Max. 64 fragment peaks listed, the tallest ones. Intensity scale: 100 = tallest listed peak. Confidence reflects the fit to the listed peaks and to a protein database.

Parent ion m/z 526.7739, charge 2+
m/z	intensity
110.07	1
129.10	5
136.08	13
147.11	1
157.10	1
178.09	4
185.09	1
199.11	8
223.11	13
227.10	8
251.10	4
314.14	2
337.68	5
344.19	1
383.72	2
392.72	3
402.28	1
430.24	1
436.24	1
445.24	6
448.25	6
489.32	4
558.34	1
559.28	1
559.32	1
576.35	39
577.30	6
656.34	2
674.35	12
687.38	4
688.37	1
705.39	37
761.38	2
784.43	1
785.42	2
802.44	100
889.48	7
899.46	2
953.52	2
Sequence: YSPESSVRK 99%
Error: +3.2 ppm
Backbone bonds with an ion: 7 of 8
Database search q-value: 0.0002
Residues whose order the peaks leave open: V7-R8
Matched peaks: 802.44: y7 | 576.35: y5 | 705.39: y6 | 223.11: a2 | 136.08: immonium Y | 199.11: int. PE-CO | 227.10: int. PE | 889.48: y8 | 445.24: y8++ | 129.10: y1-H2O | 489.32: y4 | 251.10: b2 | 687.38: y6-H2O | 392.72: y7-H2O++ | 785.42: y7-NH3 | 656.34: int. PESSVR | 314.14: int. SPE | 688.37: y6-NH3 | 784.43: y7-H2O | 344.19: y6-H2O++ | 430.24: int. SSVR | 185.09: int. SP | 558.34: y5-H2O | 147.11: y1 | 436.24: y8-H2O++ | 559.32: y5-NH3 | 157.10: int. SP-CO | 402.28: y3

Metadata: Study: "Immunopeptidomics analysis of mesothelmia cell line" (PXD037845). Organism: Homo sapiens. Was there a digestion step? No, the peptides were measured without protease treatment. The experiment used Orbitrap Fusion as its mass spectrometer.